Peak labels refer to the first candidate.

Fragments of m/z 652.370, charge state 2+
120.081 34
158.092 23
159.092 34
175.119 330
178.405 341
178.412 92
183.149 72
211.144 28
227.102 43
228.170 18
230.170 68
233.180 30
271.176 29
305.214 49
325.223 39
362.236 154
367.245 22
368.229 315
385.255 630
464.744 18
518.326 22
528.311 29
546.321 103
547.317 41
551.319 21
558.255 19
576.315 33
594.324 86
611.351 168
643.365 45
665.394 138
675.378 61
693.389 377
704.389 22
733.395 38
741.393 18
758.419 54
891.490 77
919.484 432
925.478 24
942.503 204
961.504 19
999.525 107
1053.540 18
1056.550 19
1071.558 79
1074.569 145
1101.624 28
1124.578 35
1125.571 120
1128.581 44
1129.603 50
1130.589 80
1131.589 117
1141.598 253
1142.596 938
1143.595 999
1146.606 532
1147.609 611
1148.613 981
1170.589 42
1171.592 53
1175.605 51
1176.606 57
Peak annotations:
m/z 175.119: y1 +R
m/z 385.255: y3 +PL
m/z 611.351: y5 +PE
m/z 758.419: y6 +F
m/z 942.503: y8 +PS
m/z 362.236: b1 +[TMTpro]-G
m/z 546.321: b3 +PS
m/z 693.389: b4 +F
m/z 919.484: b6 +PE
m/z 158.092: y1-NH3
m/z 271.176: y2-NH3
m/z 367.245: y3-H2O
m/z 368.229: y3-NH3
m/z 594.324: y5-NH3
m/z 741.393: y6-NH3
m/z 925.478: y8-NH3
m/z 528.311: b3-H2O
m/z 675.378: b4-H2O
m/z 518.326: a3
m/z 665.394: a4
m/z 891.490: a6
m/z 643.365: precursor-H2O(2+)
m/z 558.255: PSFPE internal
m/z 120.081: imm. F
m/z 305.214: intact tag
Proposed peptides:
1. [TMTpro]-GPSFPEPLR [99%]
Molecular formula: C54[13C]7H95N13[15N]2O16
Matched intensity: 35%
Neutral mass: 1302.725 Da

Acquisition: Source species: Homo sapiens. The peptides come from proteins digested with trypsin. Measured on Orbitrap Fusion Lumos (HCD).